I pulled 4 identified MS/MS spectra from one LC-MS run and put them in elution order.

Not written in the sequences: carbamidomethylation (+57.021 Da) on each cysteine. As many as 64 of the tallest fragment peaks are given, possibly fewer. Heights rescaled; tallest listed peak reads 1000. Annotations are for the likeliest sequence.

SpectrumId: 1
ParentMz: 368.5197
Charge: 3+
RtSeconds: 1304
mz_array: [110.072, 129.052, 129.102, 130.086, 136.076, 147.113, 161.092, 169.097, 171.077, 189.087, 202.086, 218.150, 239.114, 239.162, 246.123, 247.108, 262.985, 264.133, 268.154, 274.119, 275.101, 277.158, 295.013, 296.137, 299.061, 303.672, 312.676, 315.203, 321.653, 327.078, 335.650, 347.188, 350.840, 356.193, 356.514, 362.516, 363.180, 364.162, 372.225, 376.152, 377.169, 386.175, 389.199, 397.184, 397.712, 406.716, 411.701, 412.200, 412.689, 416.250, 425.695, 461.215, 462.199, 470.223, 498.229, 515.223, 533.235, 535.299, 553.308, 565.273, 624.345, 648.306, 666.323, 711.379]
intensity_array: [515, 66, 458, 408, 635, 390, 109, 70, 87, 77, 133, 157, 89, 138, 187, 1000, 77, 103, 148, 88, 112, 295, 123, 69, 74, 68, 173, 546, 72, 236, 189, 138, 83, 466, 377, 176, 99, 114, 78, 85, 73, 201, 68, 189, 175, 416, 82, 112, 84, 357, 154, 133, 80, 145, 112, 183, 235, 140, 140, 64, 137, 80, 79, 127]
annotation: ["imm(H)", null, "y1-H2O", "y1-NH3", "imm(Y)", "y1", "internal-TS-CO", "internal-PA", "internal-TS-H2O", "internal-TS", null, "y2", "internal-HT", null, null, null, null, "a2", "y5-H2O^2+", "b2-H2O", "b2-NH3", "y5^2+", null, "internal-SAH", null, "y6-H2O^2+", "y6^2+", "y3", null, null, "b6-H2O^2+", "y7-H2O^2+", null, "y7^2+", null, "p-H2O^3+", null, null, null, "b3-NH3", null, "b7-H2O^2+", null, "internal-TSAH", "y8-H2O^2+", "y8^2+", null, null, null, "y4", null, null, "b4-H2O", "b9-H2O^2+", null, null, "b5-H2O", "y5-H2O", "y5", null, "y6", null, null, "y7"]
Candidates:
  QYTSAHTPAK (prob. 99%)
Modifications: none; Monoisotopic mass: 1102.5407 Da; Protein: Nicolin-1 (NICN1, Q9BSH3); Protein's organism: Homo sapiens

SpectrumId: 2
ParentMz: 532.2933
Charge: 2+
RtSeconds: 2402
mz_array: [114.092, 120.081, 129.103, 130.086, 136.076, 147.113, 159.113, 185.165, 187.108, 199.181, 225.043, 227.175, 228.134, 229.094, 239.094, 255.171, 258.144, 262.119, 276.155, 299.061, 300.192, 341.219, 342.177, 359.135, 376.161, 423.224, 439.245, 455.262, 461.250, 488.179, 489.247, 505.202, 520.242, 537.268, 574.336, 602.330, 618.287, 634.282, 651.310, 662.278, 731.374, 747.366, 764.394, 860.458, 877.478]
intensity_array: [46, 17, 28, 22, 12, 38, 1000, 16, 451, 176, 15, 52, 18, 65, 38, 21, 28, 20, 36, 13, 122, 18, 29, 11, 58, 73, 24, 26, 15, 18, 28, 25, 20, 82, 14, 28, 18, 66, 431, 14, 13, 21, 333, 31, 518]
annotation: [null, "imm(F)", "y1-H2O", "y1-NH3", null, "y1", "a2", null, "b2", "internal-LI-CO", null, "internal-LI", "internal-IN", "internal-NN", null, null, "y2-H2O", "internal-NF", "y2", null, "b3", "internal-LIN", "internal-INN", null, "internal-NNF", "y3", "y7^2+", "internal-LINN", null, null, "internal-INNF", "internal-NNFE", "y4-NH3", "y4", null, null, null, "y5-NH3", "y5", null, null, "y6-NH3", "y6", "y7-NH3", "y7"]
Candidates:
  SVLINNFEK (prob. 99%)
Modifications: none; Monoisotopic mass: 1062.5710 Da; Protein: Polyglutamylase complex subunit TTLL1 (TTLL1, O95922); Protein's organism: Homo sapiens

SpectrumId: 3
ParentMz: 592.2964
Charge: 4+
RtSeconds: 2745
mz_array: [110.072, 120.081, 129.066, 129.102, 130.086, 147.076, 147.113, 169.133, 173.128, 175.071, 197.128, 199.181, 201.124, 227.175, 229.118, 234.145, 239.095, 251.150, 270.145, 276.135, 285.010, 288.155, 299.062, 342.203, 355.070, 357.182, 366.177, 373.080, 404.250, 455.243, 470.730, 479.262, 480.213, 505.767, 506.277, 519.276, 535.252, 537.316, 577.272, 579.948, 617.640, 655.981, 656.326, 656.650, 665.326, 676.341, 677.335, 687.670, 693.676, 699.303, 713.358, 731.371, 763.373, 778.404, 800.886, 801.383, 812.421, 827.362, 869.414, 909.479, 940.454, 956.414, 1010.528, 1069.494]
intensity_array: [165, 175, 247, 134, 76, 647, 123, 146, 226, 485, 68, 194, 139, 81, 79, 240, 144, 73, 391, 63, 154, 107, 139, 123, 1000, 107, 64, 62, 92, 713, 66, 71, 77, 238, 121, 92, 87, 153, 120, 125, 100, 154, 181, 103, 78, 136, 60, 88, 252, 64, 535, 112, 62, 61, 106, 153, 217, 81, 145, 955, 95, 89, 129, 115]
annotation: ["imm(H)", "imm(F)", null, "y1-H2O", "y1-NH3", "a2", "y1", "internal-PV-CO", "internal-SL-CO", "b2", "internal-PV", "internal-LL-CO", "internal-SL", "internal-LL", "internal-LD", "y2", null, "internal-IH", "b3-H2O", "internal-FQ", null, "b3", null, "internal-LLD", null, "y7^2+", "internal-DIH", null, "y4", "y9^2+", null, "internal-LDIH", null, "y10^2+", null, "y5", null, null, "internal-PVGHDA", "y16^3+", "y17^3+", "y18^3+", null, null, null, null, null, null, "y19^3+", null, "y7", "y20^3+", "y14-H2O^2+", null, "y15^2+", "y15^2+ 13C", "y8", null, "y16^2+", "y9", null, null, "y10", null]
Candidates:
  SSLLDIHGEFQETPVGHDAVSK (prob. 99%)
Modifications: none; Monoisotopic mass: 2365.1550 Da; Protein: SANT and BTB domain regulator of class switch recombination (SANBR, Q6NSI8); Protein's organism: Homo sapiens

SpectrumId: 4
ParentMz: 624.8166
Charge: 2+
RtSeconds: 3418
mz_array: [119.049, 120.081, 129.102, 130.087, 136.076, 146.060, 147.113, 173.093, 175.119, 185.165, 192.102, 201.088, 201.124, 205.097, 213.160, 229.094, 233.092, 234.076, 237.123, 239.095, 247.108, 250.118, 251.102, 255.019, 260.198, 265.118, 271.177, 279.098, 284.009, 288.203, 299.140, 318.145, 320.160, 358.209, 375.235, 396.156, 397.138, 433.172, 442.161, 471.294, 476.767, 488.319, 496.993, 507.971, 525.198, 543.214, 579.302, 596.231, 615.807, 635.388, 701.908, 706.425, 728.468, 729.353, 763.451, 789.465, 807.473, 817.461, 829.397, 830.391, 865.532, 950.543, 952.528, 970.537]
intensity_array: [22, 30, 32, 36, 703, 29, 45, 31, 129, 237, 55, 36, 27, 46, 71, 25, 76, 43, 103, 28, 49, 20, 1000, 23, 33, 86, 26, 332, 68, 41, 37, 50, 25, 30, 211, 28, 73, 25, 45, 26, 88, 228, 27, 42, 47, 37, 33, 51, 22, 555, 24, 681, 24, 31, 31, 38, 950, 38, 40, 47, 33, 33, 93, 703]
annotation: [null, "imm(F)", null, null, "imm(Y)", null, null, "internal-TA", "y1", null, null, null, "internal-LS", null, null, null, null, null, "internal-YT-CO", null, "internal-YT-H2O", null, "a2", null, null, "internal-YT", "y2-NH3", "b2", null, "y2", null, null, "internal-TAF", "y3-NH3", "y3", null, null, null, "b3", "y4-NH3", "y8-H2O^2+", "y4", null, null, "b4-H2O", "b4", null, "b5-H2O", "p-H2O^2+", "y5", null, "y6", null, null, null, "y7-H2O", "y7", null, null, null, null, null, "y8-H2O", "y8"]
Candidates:
  N[+0.9840]YYTAFLSIR (prob. 99%)
Modifications: deamidation on N1; Monoisotopic mass: 1247.6186 Da; Protein: Nicolin-1 (NICN1, Q9BSH3); Protein's organism: Homo sapiens

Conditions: The sample derives from Homo sapiens. Enzyme: trypsin. Fragmentation method: HCD.